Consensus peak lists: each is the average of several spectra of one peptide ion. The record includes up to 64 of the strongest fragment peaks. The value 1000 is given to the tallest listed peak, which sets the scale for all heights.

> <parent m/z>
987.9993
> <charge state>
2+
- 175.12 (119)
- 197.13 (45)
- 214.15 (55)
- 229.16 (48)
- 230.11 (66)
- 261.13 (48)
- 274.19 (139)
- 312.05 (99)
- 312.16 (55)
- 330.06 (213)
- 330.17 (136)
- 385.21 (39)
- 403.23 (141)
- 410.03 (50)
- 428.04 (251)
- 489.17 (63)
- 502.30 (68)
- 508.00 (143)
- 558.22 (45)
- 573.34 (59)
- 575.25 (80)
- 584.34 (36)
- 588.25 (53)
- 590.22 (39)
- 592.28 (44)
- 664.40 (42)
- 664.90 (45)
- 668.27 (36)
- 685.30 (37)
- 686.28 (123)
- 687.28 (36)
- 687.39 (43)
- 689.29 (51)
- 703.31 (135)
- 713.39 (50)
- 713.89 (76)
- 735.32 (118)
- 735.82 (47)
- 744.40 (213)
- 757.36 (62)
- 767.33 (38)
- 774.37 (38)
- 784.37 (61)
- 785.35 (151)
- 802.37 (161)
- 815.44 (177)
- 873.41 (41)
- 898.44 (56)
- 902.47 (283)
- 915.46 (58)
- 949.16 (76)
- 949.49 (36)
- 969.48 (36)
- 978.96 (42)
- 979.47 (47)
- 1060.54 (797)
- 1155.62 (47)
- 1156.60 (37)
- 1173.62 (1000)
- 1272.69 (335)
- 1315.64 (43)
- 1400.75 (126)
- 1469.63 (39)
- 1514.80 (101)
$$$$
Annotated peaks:
1173.62	y12
1060.54	y11
1272.69	y13
902.47	y9
744.40	y7
815.44	y8
802.37	b7
785.35	b7-NH3
403.23	y3
274.19	y2
330.17	b3
703.31	b6
1400.75	y14
686.28	b6-NH3
175.12	y1
1514.80	y15
575.25	b5
502.30	y4
489.17	internal-DMNQ
784.37	b7-H2O
573.34	y5
915.46	b8
898.44	b8-NH3
312.16	b3-H2O
1155.62	y12-H2O
558.22	b5-NH3
197.13	b2-H2O
687.39	y6
774.37	a7
1156.60	y12-NH3
685.30	b6-H2O
969.48	b9-NH3
687.28	b6-NH3 isotope
Interpretation: LTDMNQVLASSAGNAVEVR [99%]
Chemical formula: C81H139N25O30S
Calculated mass: 1973.9840 Da
Explained intensity: 71%
Cleavages seen: 15 of 18
Source protein: Thymidine phosphorylase (deoA, P07650)
Species: Escherichia coli

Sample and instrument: The biological source of the sample is Escherichia coli. MS2 fragmentation method: HCD.